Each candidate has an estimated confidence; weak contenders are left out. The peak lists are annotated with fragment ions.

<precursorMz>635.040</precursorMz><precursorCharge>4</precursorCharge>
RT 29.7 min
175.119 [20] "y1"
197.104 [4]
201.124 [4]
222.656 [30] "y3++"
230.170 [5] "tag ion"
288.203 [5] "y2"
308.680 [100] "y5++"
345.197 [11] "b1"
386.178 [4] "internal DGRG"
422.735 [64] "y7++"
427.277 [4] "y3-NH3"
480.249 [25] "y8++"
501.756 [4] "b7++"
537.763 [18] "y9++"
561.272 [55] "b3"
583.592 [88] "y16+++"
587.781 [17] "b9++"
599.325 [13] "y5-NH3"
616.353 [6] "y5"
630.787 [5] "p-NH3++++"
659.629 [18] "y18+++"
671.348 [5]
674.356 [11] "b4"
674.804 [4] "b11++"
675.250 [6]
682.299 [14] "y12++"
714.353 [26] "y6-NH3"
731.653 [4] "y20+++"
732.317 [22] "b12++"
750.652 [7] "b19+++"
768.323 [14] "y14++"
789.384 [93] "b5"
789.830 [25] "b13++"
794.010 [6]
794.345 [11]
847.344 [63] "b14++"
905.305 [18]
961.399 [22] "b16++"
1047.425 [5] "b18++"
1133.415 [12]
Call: (tmt)-DTDLDGRGDACDDDIDGDRIR - high, 99%
Modifications: a TMT 6/10/11-plex tag on the N-terminus
Formula: C96[13C]4H162N31[15N]O43S
Explained intensity: 92%
Bond coverage: 14 of 20
Residues the ladder does not order: T2-D3, G6-R7, G8-D9, A10-C11, I15-D16, G17-D18

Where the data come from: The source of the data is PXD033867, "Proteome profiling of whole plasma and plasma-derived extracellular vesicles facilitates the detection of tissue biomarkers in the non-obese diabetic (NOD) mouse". Sample species: Mus musculus. Experimental condition: strain: NOD; fraction: HiRIEF fraction 02. The digest was prepared with trypsin. The mass spectrometer used was Q Exactive HF, with HCD as the fragmentation method.